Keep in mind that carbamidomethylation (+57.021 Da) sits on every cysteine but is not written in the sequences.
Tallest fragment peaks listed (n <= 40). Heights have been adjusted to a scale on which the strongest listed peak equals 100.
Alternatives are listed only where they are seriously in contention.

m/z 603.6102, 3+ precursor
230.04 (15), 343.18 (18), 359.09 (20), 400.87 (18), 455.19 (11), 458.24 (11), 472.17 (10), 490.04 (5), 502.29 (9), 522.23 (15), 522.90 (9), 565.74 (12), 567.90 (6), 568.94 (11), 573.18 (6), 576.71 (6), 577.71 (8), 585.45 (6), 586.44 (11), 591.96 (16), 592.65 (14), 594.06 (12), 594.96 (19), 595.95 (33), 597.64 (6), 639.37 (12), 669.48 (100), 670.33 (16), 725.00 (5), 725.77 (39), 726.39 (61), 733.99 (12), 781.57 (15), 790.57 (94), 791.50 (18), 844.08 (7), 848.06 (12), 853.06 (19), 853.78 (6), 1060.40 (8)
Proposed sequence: NDEIM[+15.9949]FGADVKDDPAR
Conf.: 99%
Not ruled out: none in contention
PTMs: oxidation on M5
Matched intensity: 60%
Bonds covered: 10 of 15
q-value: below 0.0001
Residues the ladder does not order: G7-D9, V10-K11, P14-R16
Labelled peaks: 230.04 [b2]; 343.18 [y3]; 359.09 [b3]; 400.87 [y7 2+]; 455.19 [b4-NH3]; 458.24 [y4]; 472.17 [b4]; 522.23 [y10 2+]; 565.74 [y15 3+]; 573.18 [y5]; 595.95 [y11 2+]; 597.64 [precursor-H2O 3+]; 669.48 [y12 2+]; 725.00 [b13-H2O 2+]; 725.77 [y13 2+]; 733.99 [b13 2+]; 790.57 [y14 2+]; 848.06 [y15 2+]

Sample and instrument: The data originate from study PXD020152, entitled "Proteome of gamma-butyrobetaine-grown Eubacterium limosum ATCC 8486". The sample material stems from Eubacterium limosum. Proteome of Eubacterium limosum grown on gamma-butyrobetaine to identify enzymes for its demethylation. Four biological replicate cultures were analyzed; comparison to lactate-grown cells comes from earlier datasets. Recorded for this sample: strain: ATCC 8486; genome: CP019962.1; material: cells; treatment: gamma-butyrobetaine as growth substrate; dose: 50 mM; medium: defined anaerobic low salt medium. Proteins were cut into peptides with trypsin. The mass spectrometer used for acquisition was Orbitrap Fusion. Fragment m/z values are accurate only to about 0.5.